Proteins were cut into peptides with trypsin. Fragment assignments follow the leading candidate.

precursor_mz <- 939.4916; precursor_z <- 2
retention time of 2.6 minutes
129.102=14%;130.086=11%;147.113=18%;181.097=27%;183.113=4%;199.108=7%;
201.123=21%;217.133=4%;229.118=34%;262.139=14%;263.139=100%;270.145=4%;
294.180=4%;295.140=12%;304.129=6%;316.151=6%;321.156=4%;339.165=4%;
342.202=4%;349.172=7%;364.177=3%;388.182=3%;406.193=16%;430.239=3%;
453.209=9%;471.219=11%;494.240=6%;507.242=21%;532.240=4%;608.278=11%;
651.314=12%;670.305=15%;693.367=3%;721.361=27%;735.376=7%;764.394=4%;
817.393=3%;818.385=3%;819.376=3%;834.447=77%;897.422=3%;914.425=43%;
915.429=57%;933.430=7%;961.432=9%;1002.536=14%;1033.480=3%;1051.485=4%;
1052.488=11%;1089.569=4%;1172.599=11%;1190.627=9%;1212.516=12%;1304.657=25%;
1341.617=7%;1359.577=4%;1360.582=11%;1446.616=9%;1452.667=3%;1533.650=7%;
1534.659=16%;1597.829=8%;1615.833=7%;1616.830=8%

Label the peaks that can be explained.
| m/z | ion |
|---|---|
| 263.139 | y2 +PF |
| 494.240 | b5 |
| 608.278 | b6 +N |
| 721.361 | b7 +I |
| 834.447 | b8 +L |
| 1002.536 | b10 +PA |
| 1089.569 | b11 +S |
| 1190.627 | b12 +T |
| 1304.657 | b13 +N |
| 1615.833 | b16 +PTI |
| 339.165 | b4-H2O |
| 1172.599 | b12-H2O |
| 1597.829 | b16-H2O |
| 693.367 | a7 |
| 471.219 | PASTN internal |
| 1616.830 | b16 M+1 |

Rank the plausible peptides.
VAGEHNILPASTNPTIPF (confidence 99%)

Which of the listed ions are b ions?
b5, b6, b7, b8, b10, b11, b12, b13 and b16.

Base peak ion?
Peak at m/z 263.139, assigned y2: the last 2 residues (PF), charge 1+.